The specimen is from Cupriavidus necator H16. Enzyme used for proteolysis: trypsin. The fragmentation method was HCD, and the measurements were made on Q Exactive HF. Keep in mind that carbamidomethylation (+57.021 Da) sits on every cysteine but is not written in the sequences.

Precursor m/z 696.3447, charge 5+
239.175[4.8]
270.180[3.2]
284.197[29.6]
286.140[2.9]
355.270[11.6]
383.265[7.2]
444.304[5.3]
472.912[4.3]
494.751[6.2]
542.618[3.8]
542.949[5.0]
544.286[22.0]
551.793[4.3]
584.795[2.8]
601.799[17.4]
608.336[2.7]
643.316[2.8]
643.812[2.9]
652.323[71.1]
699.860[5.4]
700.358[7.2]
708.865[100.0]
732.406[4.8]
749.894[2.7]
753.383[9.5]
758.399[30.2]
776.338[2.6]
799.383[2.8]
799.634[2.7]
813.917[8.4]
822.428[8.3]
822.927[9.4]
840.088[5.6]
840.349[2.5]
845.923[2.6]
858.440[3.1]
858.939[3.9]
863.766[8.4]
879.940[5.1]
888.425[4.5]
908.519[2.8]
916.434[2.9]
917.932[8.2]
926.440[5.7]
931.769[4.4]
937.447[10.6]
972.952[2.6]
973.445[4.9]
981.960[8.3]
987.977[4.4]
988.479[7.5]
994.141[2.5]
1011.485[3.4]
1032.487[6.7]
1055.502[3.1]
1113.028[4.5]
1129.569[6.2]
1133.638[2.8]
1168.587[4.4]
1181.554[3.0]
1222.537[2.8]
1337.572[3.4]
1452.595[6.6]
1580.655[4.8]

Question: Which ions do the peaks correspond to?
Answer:
270.18,int(GLV)
284.20,b3
286.14,int(N(deam)GL)
355.27,a4
383.27,b4
444.30,y3
472.91,y11^3+
494.75,y7^2+
544.29,y8^2+
601.80,y9^2+
643.32,y10-H2O^2+
643.81,y10-NH3^2+
652.32,y10^2+
699.86,y11-H2O^2+
700.36,y11-NH3^2+
708.87,y11^2+
758.40,y12^2+
813.92,y13-NH3^2+
822.43,y13^2+
822.93,y13^2+ iso1
879.94,y14^2+
888.43,y22^3+
917.93,b17^2+
937.45,y15^2+
972.95,b18-H2O^2+
973.45,b18-NH3^2+
981.96,b18^2+
987.98,y16^2+
988.48,y16^2+ iso1
994.14,y25^3+
1032.49,y26^3+
1113.03,y18^2+
1181.55,y19^2+

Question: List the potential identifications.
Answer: {"LGLVN(deam)GLM(ox)TTVHSYTN(deam)DQVLTDVYHEDLRR": "very likely"}

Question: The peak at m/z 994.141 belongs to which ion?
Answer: Identity of m/z 994.141: y25^3+ - the last 25 residues (GLMTTVHSYTNDQVLTDVYHEDLRR), charge 3+.

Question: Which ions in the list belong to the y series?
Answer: y3, y7, y8, y9, y10, y11, y12, y13, y14, y15, y16, y18, y19, y22, y25 and y26.